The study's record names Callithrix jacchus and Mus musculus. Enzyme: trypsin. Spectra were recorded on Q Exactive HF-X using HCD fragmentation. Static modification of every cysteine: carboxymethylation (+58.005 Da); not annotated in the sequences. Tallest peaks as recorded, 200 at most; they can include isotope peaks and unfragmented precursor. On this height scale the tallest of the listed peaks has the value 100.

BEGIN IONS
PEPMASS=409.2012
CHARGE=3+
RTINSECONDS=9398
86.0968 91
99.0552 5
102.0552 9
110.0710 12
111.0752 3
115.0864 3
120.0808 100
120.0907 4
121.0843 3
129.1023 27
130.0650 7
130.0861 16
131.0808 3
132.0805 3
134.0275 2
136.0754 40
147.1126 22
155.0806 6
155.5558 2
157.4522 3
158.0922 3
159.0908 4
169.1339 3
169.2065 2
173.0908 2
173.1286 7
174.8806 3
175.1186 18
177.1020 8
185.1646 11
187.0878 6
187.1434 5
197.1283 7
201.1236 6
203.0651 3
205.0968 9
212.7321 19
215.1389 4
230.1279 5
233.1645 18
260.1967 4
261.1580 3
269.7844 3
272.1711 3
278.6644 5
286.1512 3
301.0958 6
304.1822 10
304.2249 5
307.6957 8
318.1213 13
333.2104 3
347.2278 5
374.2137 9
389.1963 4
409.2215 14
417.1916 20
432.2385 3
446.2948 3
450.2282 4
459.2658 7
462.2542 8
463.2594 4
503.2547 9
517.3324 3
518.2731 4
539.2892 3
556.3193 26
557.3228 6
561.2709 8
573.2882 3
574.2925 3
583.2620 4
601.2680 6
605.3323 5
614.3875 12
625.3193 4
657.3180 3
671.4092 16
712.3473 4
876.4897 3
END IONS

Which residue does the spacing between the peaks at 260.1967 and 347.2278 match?
That is a gap of 87.0311, so it matches serine (S) (residue mass 87.0320).

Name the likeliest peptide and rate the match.
#1 CRVPSYDSLK	99%

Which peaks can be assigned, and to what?
147.1126 (y1) | 260.1967 (y2) | 347.2278 (y3) | 462.2542 (y4) | 625.3193 (y5) | 712.3473 (y6) | 318.1213 (b2) | 417.1916 (b3) | 601.2680 (b5) | 129.1023 (y1-H2O) | 130.0861 (y1-NH3) | 301.0958 (b2-NH3) | 583.2620 (b5-H2O) | 134.0275 (a1) | 389.1963 (a3) | 86.0968 (immonium L/I) | 136.0754 (immonium Y) | 463.2594 (y4 13C)

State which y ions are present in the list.
y1, y2, y3, y4, y5 and y6.

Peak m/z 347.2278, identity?
Ion: y3. m/z: 347.2278. Corresponds to the last 3 residues (SLK), charge 1+.

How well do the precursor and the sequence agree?
Taking 409.2009 as the calculated m/z, the error equals +0.7 ppm.